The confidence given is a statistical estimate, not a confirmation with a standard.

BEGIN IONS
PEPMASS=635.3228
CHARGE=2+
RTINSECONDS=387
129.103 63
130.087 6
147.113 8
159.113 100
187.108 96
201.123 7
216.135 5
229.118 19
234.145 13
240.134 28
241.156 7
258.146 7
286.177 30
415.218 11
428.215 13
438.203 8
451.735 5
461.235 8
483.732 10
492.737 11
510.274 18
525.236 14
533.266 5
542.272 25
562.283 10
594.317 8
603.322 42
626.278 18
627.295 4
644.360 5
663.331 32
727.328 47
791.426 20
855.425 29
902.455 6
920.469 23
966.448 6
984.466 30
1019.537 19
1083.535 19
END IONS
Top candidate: SVVEKTTSGM(+15.99)SK
Chance of being right: 99%
Precursor error: +2.2 ppm
Matched intensity: 96%
Cleavages seen: 9 of 11
Organism: Homo sapiens
Neutral mass: 1268.631 Da
Assigned peaks:
  159.113 a2+
  187.108 b2+
  129.103 y1-H2O+
  727.328 y7+
  603.322 prec-CH4SO++
  663.331 y7-CH4SO+
  984.466 y9+
  286.177 b3+
  855.425 y8+
  240.134 int. EK-H2O
  542.272 y10++
  920.469 y9-CH4SO+
  791.426 y8-CH4SO+
  1083.535 y10+
  229.118 int. VE
  1019.537 y10-CH4SO+
  510.274 y10-CH4SO++
  626.278 y6+
  525.236 y5+
  234.145 y2+
  428.215 y8++
  492.737 y9++
  415.218 b4+
  562.283 y6-CH4SO+
  483.732 y9-H2O++
  147.113 y1+
  461.235 y5-CH4SO+
  438.203 y4+
  201.123 int. VE-CO
  258.146 int. EK
  966.448 y9-H2O+
  130.087 y1-NH3+
  533.266 y10-H2O++
  216.135 y2-H2O+
  644.360 b6+

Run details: Source species: Homo sapiens. Experimental condition: material: ejaculated spermatozoa. Protein cleavage by trypsin. The spectra were recorded with HCD fragmentation.